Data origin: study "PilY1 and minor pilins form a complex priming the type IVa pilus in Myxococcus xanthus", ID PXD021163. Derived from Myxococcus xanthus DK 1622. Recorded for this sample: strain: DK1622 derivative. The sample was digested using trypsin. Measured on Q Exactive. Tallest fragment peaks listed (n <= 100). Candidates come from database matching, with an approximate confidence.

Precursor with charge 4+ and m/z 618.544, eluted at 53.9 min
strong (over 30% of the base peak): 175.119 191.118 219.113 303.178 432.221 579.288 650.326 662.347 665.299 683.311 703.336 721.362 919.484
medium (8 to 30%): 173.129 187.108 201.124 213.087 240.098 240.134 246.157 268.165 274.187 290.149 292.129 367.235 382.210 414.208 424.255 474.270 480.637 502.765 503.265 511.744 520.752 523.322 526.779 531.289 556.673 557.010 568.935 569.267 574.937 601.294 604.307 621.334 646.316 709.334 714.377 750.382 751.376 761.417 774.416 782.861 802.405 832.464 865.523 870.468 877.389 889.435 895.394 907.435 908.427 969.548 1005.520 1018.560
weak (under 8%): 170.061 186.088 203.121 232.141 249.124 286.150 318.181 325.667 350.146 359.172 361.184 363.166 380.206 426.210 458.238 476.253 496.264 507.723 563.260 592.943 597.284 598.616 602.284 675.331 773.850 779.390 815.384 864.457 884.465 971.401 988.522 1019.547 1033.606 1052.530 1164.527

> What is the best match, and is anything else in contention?
EQGRPDPDHFKQEWAAFEQR (confidence 0.99)

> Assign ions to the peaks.
175.119 = y1+ +R, 303.178 = y2+ +Q, 432.221 = y3+ +E, 579.288 = y4+ +F, 290.149 = y4++, 650.326 = y5+ +A, 325.667 = y5++, 721.362 = y6+ +A, 361.184 = y6++, 907.435 = y7+ +W, 683.311 = b6+, 895.394 = b8+ +PD, 782.861 = b13++, 286.150 = y2-NH3+, 414.208 = y3-H2O+, 889.435 = y7-H2O+, 240.098 = b2-H2O+, 665.299 = b6-H2O+, 877.389 = b8-H2O+, 507.723 = b9-H2O++, 709.334 = b12-H2O++, 773.850 = b13-H2O++, 350.146 = internal PDH, 426.210 = internal GRPD